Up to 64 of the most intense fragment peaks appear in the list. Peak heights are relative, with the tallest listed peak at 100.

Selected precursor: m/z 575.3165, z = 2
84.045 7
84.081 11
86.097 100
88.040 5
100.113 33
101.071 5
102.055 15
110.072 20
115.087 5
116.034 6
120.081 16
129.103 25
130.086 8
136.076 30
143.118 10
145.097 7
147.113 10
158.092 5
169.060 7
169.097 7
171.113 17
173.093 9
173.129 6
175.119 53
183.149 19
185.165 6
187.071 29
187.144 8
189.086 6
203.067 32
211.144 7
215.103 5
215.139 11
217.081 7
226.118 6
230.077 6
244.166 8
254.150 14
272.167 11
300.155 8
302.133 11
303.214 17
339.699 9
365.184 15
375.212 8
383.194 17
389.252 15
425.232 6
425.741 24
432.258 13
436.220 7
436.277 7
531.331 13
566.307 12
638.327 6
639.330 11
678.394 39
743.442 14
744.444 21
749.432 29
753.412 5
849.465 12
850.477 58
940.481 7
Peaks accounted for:
- y1 +R, 175.119
- y2 +K, 303.214
- y3 +E, 432.258
- y4 +V, 531.331
- y5 +F, 678.394
- y5++, 339.699
- y6 +A, 749.432
- y7 +T, 850.477
- y7++, 425.741
- b2 +EG, 187.071
- b3 +I, 300.155
- y1-NH3, 158.092
- b2-H2O, 169.060
- b4-H2O, 383.194
- a1, 102.055
- prec-H2O++, 566.307
- int. GI-CO, 143.118
- int. TA-CO, 145.097
- int. GI, 171.113
- int. TA, 173.093
- int. IT-CO, 187.144
- int. IT, 215.139
- immonium E-H2O, 84.045
- immonium K-NH3, 84.081
- immonium L/I, 86.097
- immonium F, 120.081
First choice: EGITAFVEKR
Conf.: almost certain, 99%
Alternatives: n/a
Modifications: none; Precursor neutral mass: 1148.618 Da

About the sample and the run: Sample source (organism): Frankia alni ACN14a. Sample details: strain: ACN14a. Proteins were proteolysed with trypsin. Spectra were acquired on Q Exactive.